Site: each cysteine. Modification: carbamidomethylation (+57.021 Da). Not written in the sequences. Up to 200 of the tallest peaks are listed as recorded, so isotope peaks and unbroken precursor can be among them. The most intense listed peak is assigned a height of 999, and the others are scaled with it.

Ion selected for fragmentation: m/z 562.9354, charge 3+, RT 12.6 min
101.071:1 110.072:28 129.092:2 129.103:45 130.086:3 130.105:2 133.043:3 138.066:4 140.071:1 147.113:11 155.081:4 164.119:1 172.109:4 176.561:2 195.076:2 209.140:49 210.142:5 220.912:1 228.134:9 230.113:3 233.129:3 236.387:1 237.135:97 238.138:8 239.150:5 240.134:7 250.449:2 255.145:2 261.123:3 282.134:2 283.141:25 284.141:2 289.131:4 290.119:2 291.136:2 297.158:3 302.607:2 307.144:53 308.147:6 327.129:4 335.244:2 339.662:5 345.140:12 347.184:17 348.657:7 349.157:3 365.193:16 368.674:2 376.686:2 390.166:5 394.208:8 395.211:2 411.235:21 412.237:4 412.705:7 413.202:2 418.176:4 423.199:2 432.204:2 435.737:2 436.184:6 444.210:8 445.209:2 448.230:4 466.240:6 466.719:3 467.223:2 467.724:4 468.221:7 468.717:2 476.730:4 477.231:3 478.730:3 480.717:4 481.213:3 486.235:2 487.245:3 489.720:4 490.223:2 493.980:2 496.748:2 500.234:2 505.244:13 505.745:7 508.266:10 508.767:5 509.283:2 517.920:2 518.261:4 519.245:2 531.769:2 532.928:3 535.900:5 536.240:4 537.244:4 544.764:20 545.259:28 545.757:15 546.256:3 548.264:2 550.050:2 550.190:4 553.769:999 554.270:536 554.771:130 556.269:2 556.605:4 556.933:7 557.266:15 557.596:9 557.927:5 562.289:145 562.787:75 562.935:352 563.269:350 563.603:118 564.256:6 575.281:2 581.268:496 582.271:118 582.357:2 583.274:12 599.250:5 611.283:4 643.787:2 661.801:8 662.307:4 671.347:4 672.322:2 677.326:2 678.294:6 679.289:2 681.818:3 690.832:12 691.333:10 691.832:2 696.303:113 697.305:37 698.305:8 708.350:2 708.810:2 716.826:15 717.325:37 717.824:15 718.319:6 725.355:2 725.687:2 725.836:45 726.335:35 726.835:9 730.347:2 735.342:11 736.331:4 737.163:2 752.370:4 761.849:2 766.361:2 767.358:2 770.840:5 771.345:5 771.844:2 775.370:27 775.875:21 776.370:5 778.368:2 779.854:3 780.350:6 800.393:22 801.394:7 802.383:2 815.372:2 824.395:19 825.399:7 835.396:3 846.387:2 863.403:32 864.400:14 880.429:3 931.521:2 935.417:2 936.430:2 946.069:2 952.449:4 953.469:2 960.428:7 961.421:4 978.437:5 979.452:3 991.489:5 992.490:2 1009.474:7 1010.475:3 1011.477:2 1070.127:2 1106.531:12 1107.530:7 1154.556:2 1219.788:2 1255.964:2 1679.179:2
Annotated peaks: immonium Q (101.071), immonium H (110.072), y1-H2O (129.103), y1-NH3 (130.086), y1-H2O M+1 (130.105), immonium C(cam) (133.043), y1 (147.113), internal-PG (155.081), a2 (209.140), a2 M+1 (210.142), internal-VQ (228.134), internal-QT (230.113), internal-PY-CO (233.129), b2 (237.135), b2 M+1 (238.138), internal-PY (261.123), b5-H2O^2+ (282.134), internal-PGQ (283.141), internal-PGQ M+1 (284.141), y2-H2O (289.131), y2-NH3 (290.119), b5^2+ (291.136), y2 (307.144), y2 M+1 (308.147), internal-QTD-H2O (327.129), b6^2+ (339.662), internal-QTD (345.140), b3-H2O (347.184), y5^2+ (348.657), y5^2+ M+1 (349.157), b3 (365.193), internal-PYE (390.166), internal-PGQK (411.235), internal-PGQK M+1 (412.237), y6^2+ (412.705), y6^2+ M+1 (413.202), y3-H2O (418.176), b8-H2O^2+ (423.199), b8^2+ (432.204), y3 (436.184), internal-VQTD (444.210), internal-VQTD M+1 (445.209), b4-H2O (448.230), b4 (466.240), y7-H2O^2+ (467.724), y7-NH3^2+ (468.221), y7^2+ (476.730), y7^2+ M+1 (477.231), b9-H2O^2+ (487.245), y8^2+ (505.244), y8^2+ M+1 (505.745), internal-KPYE (518.261), y9-H2O^2+ (544.764), y9-NH3^2+ (545.259), y9-NH3^2+ M+1 (545.757), y9-NH3^2+ M+2 (546.256), y9^2+ (553.769), y9^2+ M+1 (554.270), y9^2+ M+2 (554.771), p-H2O^3+ (556.933), p^3+ (562.935), p^3+ M+1 (563.269), p^3+ M+2 (563.603), b5 (581.268), b5 M+1 (582.271), b5 M+2 (583.274), y4 (599.250), y10^2+ (611.283), y11^2+ (661.801), y11^2+ M+1 (662.307), internal-PGQKPY (671.347), y5-H2O (678.294), b12^2+ (690.832), b12^2+ M+1 (691.333), b12^2+ M+2 (691.832), y5 (696.303), y5 M+1 (697.305), y5 M+2 (698.305), y12-H2O^2+ (716.826), b7-H2O (717.325), y12^2+ (725.836), y12^2+ M+1 (726.335), y12^2+ M+2 (726.835), b7 (735.342), y13-H2O^2+ (766.361), b13^2+ (770.840), b13^2+ M+1 (771.345), b13^2+ M+2 (771.844), y13^2+ (775.370), y13^2+ M+1 (775.875), y13^2+ M+2 (776.370), y6 (824.395), y6 M+1 (825.399), b8 (863.403), b8 M+1 (864.400), y7 (952.449), b9 (991.489), b9 M+1 (992.490), y8 (1009.474), y8 M+1 (1010.475), y8 M+2 (1011.477), y9 (1106.531), y9 M+1 (1107.530)
Peptide candidates:
#1 HVQTDPGQKPYECK	secure
Formula: C72H111N21O24S
Calculated monoisotopic mass: 1685.7832 Da
Precursor neutral mass: 1685.784 Da

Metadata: How were the ions fragmented? By HCD. Source: synthetic peptides.